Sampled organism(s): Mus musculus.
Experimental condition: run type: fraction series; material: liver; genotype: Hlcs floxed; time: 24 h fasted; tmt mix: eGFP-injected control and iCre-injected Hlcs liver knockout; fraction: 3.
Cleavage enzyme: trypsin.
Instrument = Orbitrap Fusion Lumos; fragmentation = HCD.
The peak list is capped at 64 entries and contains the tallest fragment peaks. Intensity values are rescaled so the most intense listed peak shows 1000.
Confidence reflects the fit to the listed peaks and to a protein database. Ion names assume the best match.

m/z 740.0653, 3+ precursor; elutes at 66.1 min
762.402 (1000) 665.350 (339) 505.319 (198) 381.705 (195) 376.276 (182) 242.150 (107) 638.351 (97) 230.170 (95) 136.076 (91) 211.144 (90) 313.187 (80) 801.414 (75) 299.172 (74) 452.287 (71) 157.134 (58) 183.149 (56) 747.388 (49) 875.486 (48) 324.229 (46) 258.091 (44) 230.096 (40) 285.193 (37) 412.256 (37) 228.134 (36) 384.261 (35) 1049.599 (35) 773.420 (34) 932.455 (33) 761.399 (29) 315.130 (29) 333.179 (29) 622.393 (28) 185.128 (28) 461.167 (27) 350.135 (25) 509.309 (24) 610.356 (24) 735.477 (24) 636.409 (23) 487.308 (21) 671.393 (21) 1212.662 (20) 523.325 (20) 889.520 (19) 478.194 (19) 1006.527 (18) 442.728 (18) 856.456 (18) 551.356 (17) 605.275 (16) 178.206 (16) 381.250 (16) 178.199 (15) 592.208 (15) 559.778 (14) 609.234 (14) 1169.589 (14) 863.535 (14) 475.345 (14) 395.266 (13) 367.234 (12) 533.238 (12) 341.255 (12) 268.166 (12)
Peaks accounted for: 376.276 = y1 +K(+229.16) | 505.319 = y2 +E | 665.350 = y3 +C(+57.02) | 333.179 = y3^2+ | 762.402 = y4 +P | 381.705 = y4^2+ | 875.486 = y5 +I | 1006.527 = y6 +M | 1169.589 = y7 +Y | 185.128 = b2 +AI | 242.150 = b3 +G | 313.187 = b4 +A | 412.256 = b5 +V | 509.309 = b6 +P | 622.393 = b7 +L | 735.477 = b8 +I | 863.535 = b9 +Q | 1049.599 = b11 +GE | 1212.662 = b12 +Y | 487.308 = y2-18 | 157.134 = a2 | 285.193 = a4 | 384.261 = a5 | 183.149 = internal PL-28 | 211.144 = internal PL | 228.134 = internal GAV | 230.096 = internal PC(+57.02)-28 | 258.091 = internal PC(+57.02) | 268.166 = internal AVP | 299.172 = internal IQG | 315.130 = internal QGE | 324.229 = internal PLI | 350.135 = internal GEY | 381.250 = internal AVPL | 452.287 = internal PLIQ | 478.194 = internal QGEY | 638.351 = internal PLIQGE | 136.076 = imm(Y) | 230.170 = intact tag
Putative peptide: AIGAVPLIQGEYMIPC(+57.02)EK(+229.16)
Conf.: confident, 99%
Elemental formula: C97[13C]4H165N22[15N]O28S2
Calculated monoisotopic mass: 2217.1740 Da
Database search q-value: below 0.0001
Observed mass: 2217.174 Da
Order not shown by the fragments: A1-I2, G10-E11